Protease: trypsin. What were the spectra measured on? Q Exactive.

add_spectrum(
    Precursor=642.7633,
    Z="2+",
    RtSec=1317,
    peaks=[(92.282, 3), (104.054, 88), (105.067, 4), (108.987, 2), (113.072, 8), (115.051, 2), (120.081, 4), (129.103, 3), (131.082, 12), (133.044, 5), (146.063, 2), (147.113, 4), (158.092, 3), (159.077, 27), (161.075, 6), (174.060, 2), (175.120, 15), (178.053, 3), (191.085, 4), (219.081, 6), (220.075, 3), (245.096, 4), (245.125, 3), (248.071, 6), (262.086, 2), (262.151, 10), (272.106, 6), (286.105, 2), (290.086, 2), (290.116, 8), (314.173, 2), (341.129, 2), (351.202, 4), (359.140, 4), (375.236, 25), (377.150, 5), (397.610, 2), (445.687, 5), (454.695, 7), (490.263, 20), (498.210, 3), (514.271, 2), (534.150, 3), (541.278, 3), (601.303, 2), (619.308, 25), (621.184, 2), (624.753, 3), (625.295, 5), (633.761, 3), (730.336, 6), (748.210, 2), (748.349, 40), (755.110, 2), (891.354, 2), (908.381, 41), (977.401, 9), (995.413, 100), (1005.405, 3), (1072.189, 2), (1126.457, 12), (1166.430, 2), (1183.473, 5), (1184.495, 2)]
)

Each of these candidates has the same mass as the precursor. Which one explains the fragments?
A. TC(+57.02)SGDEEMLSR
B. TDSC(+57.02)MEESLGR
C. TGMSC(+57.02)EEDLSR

Best fit: C
Number of matched b and y ions: 5 for A, 2 for B and 15 for C.

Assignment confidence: very strong
Assignments: y8 = 995.413 | imm. M = 104.054 | y7 = 908.381 | y6 = 748.349 | b2 = 159.077 | y3 = 375.236 | y5 = 619.308 | y4 = 490.263 | y1 = 175.120 | a2 = 131.082 | y9 = 1126.457 | y2 = 262.151 | y8-H2O = 977.401 | b3 = 290.116 | y7++ = 454.695 | y6-H2O = 730.336 | b3-H2O = 272.106 | internal-SC(+57.02) = 248.071 | internal-MS = 219.081 | y10 = 1183.473 | imm. C(cam) = 133.044 | b4 = 377.150 | y7-H2O++ = 445.687 | b4-H2O = 359.140 | internal-MS-CO = 191.085 | y8++ = 498.210 | internal-C(+57.02)EED = 534.150 | internal-SC(+57.02)-CO = 220.075 | y1-NH3 = 158.092 | prec-H2O++ = 633.761 | y2-NH3 = 245.125 | y7-NH3 = 891.354